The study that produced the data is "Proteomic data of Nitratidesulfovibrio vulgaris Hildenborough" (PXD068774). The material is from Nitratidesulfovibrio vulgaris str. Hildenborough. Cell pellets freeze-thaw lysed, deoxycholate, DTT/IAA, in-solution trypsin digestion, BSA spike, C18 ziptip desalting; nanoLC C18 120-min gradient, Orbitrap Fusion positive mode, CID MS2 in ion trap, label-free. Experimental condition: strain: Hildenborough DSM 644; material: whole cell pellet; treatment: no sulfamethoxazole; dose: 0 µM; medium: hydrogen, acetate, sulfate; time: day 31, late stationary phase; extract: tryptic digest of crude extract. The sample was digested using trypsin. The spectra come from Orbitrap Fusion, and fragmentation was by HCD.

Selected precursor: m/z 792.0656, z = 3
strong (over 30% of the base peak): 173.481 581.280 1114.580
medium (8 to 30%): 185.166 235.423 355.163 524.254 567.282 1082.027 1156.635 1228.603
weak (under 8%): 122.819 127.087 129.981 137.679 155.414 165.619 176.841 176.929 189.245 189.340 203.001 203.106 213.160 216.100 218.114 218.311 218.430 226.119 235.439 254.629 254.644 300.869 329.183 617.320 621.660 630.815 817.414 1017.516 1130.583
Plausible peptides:
- VIEAC[Carbamidomethyl]HSIHNVPSIEGNQEIK, 90%
Mods: carbamidomethylation on C5; Molecular formula: C101H164N30O34S; Precursor mass error: +0.1 ppm; Matched intensity: 29%; Bonds covered: 6 of 20; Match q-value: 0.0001; Protein's organism: Nitratidesulfovibrio vulgaris
Labelled peaks: 185.17: a2, 213.16: b2, 524.25: b9^2, 581.28: b10^2, 630.82: b11^2, 817.41: y7, 1017.52: y9, 1114.58: y10